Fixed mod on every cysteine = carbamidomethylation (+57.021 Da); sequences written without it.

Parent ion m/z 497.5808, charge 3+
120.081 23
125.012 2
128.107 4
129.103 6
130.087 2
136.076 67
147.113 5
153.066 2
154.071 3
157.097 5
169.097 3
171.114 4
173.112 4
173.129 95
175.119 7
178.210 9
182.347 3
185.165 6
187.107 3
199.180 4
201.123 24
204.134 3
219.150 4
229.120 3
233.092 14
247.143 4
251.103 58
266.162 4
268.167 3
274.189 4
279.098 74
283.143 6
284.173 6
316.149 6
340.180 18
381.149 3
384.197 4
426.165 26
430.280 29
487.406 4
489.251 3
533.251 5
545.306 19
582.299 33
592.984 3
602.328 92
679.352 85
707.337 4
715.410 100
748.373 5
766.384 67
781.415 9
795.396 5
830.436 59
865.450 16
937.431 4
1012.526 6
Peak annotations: 147.113 y(1) +K; 284.173 y(2) +H; 582.299 y(5) +PNS; 679.352 y(6) +P; 340.180 y(6)++; 766.384 y(7) +S; 865.450 y(8) +V; 1012.526 y(9) +F; 201.123 b(2) +TV; 316.149 b(3) +D; 129.103 y(1)-H2O; 130.087 y(1)-NH3; 266.162 y(2)-H2O; 283.143 y(5)-NH3++; 748.373 y(7)-H2O; 707.337 b(6)-H2O; 173.129 a(2); 169.097 internal VS-H2O; 187.107 internal VS; 219.150 internal FV-CO; 247.143 internal FV; 251.103 internal DY-CO; 279.098 internal DY; 426.165 internal DYF; 120.081 imm F; 136.076 imm Y
Best candidate: TVDYFVSPPNSHK, probability 0.99
Chemical formula: C68H99N17O21 | Theoretical neutral mass: 1489.7201 Da | Precursor error: +0.3 ppm | Protein match: Uncharacterized protein LOC113493553 (LOC113493553, A0A7E5VGM1) | Position in protein: 192-204 | Order taken from the database: T1-V2, P9-S11

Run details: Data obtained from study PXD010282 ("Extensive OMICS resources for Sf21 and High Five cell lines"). The study covers Spodoptera frugiperda and Trichoplusia ni. enzyme=trypsin. Multiply charged fragments may be listed at their singly charged m/z, since the data were charge-deconvoluted.